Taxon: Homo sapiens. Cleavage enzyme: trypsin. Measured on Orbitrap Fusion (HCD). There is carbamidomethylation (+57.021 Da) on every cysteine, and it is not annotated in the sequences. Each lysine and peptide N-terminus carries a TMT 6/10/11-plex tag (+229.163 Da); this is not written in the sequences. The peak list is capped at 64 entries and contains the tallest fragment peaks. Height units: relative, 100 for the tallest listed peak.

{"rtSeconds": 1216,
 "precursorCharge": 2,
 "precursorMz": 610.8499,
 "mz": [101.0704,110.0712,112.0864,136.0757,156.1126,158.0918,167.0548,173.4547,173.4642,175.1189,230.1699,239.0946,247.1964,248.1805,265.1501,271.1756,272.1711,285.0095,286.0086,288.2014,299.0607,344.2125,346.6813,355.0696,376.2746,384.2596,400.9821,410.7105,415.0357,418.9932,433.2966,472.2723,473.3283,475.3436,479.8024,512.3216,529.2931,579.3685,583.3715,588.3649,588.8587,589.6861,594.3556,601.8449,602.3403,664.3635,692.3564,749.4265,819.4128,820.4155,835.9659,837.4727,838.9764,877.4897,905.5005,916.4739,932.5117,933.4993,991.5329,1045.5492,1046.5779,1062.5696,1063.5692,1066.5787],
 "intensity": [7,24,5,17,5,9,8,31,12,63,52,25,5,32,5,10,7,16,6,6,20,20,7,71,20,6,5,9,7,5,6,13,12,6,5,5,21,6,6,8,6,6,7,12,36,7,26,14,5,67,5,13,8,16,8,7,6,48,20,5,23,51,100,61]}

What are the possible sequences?
NQGYQLLR
Reliability: 99%

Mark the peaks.
101.0704 is Imm-Q, 112.0864 is Imm-R-NH3, 136.0757 is Imm-Y, 158.0918 is y1-NH3, 175.1189 is y1, 230.1699 is intact tag, 271.1756 is y2-NH3, 288.2014 is y2, 344.2125 is b1, 384.2596 is y3-NH3, 472.2723 is b2, 512.3216 is y4-NH3, 529.2931 is b3, 601.8449 is prec-H2O++, 602.3403 is prec-NH3++, 664.3635 is a4, 692.3564 is b4, 749.4265 is y6, 820.4155 is b5, 877.4897 is y7, 905.5005 is a6, 916.4739 is b6-NH3, 933.4993 is b6, 1046.5779 is b7

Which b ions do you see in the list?
b1, b2, b3, b4, b5, b6 and b7.

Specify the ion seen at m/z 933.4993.
The peak at m/z 933.4993 belongs to b6, i.e. the first 6 residues (NQGYQL), charge 1+.

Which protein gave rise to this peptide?
Leukemia inhibitory factor receptor (LIFR, P42702), residues 706 to 713.

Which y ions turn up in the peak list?
y1, y2, y6 and y7.